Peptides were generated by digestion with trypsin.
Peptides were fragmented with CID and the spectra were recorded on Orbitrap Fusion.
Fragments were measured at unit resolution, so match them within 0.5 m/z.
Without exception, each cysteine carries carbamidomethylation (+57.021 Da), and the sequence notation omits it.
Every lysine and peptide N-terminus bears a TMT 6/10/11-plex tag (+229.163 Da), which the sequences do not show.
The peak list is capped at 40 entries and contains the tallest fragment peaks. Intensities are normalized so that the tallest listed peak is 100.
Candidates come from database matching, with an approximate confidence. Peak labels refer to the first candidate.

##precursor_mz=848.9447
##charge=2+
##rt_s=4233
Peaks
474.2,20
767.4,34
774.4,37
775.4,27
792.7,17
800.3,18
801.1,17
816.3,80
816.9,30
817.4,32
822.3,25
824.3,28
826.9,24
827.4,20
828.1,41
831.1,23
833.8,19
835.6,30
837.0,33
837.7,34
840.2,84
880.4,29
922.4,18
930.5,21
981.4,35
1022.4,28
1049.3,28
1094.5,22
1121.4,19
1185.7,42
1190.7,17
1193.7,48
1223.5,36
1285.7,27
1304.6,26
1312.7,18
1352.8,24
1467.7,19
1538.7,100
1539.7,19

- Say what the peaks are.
  y4 474.2, b4 767.4, y7 817.4, prec-H2O^2 840.2, b5 880.4, y8 930.5, b6 981.4, b7 1094.5, y10 1190.7, b8 1223.5, y11 1304.6, b9 1352.8

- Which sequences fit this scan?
  YNMELTLEEAVR
Certainty: 0.99

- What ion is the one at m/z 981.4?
  At m/z 981.4: b6, corresponding to the first 6 residues (YNMELT), charge 1+.

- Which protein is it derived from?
  Chaperone protein DnaJ (dnaJ, Q8XA65), residues 119 to 130.

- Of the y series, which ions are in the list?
  y4, y7, y8, y10 and y11.